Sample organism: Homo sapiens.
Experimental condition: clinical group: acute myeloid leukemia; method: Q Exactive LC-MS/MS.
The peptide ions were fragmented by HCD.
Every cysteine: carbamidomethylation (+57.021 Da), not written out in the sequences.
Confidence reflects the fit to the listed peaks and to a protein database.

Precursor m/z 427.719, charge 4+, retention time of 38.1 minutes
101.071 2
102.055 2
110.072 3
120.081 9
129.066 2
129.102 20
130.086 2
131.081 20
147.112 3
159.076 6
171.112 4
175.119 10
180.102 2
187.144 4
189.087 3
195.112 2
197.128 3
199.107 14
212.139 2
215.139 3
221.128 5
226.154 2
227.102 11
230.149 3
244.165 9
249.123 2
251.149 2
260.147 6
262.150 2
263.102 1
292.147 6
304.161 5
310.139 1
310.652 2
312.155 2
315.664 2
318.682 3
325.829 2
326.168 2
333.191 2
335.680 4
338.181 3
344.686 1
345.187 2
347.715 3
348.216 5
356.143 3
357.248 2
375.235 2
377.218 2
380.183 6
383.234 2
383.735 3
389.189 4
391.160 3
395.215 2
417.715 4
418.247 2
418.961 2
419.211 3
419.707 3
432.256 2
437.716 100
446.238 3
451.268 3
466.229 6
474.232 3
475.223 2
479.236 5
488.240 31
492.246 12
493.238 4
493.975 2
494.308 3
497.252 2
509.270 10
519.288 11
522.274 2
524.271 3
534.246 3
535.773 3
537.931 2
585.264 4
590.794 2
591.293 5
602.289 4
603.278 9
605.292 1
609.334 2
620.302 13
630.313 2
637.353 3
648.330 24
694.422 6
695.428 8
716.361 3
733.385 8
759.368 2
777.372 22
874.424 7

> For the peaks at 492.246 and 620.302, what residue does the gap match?
With a residue mass of 128.059, glutamine (Q) matches the gap of 128.056.

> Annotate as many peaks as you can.
175.119 [y1]; 304.161 [y2]; 432.256 [y3]; 519.288 [y4]; 260.147 [y4 2+]; 648.330 [y5]; 777.372 [y6]; 389.189 [y6 2+]; 874.424 [y7]; 437.716 [y7 2+]; 292.147 [y7 3+]; 488.240 [y8 2+]; 325.829 [y8 3+]; 230.149 [b2]; 377.218 [b3]; 492.246 [b4]; 620.302 [b5]; 310.652 [b5 2+]; 733.385 [b6]; 630.313 [y5-H2O]; 315.664 [y5-H2O 2+]; 759.368 [y6-H2O]; 380.183 [y6-H2O 2+]; 479.236 [y8-H2O 2+]; 535.773 [y9-H2O 2+]; 212.139 [b2-H2O]; 474.232 [b4-H2O]; 475.223 [b4-NH3]; 602.289 [b5-H2O]; 603.278 [b5-NH3]; 716.361 [b6-NH3]; 171.112 [int TP-CO]; 187.144 [int LT-CO]; 197.128 [int LT-H2O]; 199.107 [int TP]; 215.139 [int LT]; 221.128 [int TF-CO]; 227.102 [int PE]; 249.123 [int TF]; 263.102 [int FD]; 356.143 [int PEE]; 391.160 [int FDQ]; 101.071 [Q immonium]; 102.055 [E immonium]; 120.081 [F immonium]

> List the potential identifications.
1. KTFDQLTPEESKER [99%]

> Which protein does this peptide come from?
Calumenin (CALU, O43852), residues 59 to 72.

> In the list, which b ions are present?
b2, b3, b4, b5 and b6.

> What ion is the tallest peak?
m/z 437.716 corresponds to y7 2+, i.e. the last 7 residues (PEESKER), charge 2+.

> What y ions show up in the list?
y1, y2, y3, y4, y5, y6, y7 and y8.